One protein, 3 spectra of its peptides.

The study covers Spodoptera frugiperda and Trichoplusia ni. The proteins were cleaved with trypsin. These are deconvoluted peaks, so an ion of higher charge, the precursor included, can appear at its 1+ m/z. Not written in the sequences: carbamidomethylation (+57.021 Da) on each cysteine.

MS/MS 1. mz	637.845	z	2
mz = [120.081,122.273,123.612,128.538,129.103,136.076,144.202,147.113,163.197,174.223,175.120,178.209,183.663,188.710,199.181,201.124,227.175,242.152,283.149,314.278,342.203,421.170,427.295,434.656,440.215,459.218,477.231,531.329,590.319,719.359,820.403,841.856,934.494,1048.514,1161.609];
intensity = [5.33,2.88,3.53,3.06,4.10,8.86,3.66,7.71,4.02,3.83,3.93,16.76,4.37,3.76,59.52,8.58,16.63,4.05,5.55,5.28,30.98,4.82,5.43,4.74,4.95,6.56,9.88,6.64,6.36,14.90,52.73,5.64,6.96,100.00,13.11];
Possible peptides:
- LLDITELTNDK (confidence 99%)
Peak labels: 129.103 [y1-H2O]; 147.113 [y1]; 199.181 [a2]; 227.175 [b2]; 342.203 [b3]; 459.218 [y4-H2O]; 477.231 [y4]; 590.319 [y5]; 719.359 [y6]; 820.403 [y7]; 1048.514 [y9]; 1161.609 [y10]

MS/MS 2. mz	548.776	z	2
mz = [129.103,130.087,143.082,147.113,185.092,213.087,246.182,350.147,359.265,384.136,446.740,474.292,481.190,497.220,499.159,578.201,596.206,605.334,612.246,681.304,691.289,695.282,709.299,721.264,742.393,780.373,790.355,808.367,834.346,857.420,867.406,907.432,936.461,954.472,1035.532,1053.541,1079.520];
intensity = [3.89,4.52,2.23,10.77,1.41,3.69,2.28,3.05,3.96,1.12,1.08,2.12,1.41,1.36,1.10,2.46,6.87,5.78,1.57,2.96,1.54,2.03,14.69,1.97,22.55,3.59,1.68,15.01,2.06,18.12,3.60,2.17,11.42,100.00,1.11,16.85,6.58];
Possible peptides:
- (+43.01)-VPDHMDLVK (confidence 85%)
Peak labels: 129.103 [y1-H2O]; 130.087 [y1-NH3]; 143.082 [b1]; 147.113 [y1]; 185.092 [int(PD-CO)]; 213.087 [int(PD)]; 246.182 [y2]; 350.147 [int(PDH)]; 359.265 [y3]; 384.136 [int(DHM)]; 474.292 [y4]; 481.190 [int(PDHM)]; 497.220 [int(HMDL)]; 499.159 [int(DHMD)]; 605.334 [y5]; 709.299 [int(PDHMDL)]; 742.393 [y6]; 857.420 [y7]; 936.461 [y8-H2O]; 954.472 [y8]

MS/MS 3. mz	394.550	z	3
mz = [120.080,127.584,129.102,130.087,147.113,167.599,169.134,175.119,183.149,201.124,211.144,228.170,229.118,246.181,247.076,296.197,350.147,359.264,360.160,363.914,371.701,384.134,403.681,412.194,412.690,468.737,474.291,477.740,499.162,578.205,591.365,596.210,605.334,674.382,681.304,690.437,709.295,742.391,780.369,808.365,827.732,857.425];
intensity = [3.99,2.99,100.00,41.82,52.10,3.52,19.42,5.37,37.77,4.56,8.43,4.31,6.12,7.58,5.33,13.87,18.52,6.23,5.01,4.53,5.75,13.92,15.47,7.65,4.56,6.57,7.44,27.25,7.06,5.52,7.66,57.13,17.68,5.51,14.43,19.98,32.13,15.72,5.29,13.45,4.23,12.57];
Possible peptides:
- KVPDHMDLVK (confidence 99%)
Peak labels: 129.102 [y1-H2O]; 130.087 [y1-NH3]; 147.113 [y1]; 211.144 [b2-NH3]; 228.170 [b2]; 246.181 [y2]; 350.147 [int(PDH)]; 359.264 [y3]; 360.160 [int(MDL)]; 371.701 [y6^2]; 384.134 [int(DHM)]; 403.681 [b7-NH3^2]; 412.194 [b7^2]; 468.737 [b8^2]; 474.291 [y4]; 477.740 [y8^2]; 499.162 [int(DHMD)]; 596.210 [int(PDHMD)]; 605.334 [y5]; 709.295 [int(PDHMDL)]; 742.391 [y6]; 857.425 [y7]

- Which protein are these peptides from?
  Sortilin-related receptor (LOC113495973, A0A7E5VR08, Trichoplusia ni).